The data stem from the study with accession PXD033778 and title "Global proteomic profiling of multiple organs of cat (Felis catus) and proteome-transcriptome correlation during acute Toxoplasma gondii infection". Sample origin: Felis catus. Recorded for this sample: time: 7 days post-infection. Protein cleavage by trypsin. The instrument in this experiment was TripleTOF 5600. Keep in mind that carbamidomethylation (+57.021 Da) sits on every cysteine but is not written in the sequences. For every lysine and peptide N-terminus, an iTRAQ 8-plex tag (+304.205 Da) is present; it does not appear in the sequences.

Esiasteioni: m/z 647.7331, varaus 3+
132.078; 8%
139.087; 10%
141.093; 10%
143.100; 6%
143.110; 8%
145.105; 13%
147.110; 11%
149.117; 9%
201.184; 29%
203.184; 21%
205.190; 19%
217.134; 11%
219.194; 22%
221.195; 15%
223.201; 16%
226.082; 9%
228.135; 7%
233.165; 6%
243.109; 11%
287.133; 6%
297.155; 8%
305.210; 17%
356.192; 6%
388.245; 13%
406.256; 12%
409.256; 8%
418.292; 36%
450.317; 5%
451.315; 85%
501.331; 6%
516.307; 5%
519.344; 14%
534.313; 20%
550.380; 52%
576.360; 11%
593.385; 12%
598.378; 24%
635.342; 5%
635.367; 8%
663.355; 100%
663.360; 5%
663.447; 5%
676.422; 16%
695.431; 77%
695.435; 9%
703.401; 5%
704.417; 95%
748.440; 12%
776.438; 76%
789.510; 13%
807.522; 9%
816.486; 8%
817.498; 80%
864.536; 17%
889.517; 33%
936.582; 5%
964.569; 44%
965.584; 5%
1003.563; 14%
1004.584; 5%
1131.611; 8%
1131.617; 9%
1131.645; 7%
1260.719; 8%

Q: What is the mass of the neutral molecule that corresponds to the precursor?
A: Multiplying (m/z − 1.00728) by 3 gives a neutral mass of 1940.177 Da.

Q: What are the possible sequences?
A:
* LTGQLFLGGSIVK (confident)

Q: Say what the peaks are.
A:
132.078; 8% ?
139.087; 10% ?
141.093; 10% ?
143.100; 6% ?
143.110; 8% ?
145.105; 13% ?
147.110; 11% ?
149.117; 9% ?
201.184; 29% ?
203.184; 21% ?
205.190; 19% ?
217.134; 11% ?
219.194; 22% ?
221.195; 15% ?
223.201; 16% ?
226.082; 9% ?
228.135; 7% ?
233.165; 6% ?
243.109; 11% ?
287.133; 6% int. TGQ
297.155; 8% ?
305.210; 17% intact tag
356.192; 6% ?
388.245; 13% ?
406.256; 12% ?
409.256; 8% ?
418.292; 36% b1
450.317; 5% ?
451.315; 85% y1
501.331; 6% b2-H2O
516.307; 5% ?
519.344; 14% b2
534.313; 20% ?
550.380; 52% y2
576.360; 11% b3
593.385; 12% ?
598.378; 24% ?
635.342; 5% ?
635.367; 8% ?
663.355; 100% ?
663.360; 5% ?
663.447; 5% ?
676.422; 16% a4
695.431; 77% ?
695.435; 9% ?
703.401; 5% ?
704.417; 95% b4
748.440; 12% ?
776.438; 76% ?
789.510; 13% y5-H2O
807.522; 9% y5
816.486; 8% ?
817.498; 80% b5
864.536; 17% y6
889.517; 33% ?
936.582; 5% ?
964.569; 44% b6
965.584; 5% ?
1003.563; 14% ?
1004.584; 5% ?
1131.611; 8% ?
1131.617; 9% ?
1131.645; 7% ?
1260.719; 8% b10-H2O

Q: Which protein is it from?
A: Methanethiol oxidase (SELENBP1, A0ABI7Z859), residues 354 to 366.

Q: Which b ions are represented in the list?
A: b1, b2, b3, b4, b5 and b6.

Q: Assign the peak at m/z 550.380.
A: The ion at m/z 550.380 is y2, corresponding to the last 2 residues (VK), charge 1+.

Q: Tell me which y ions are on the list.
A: y1, y2, y5 and y6.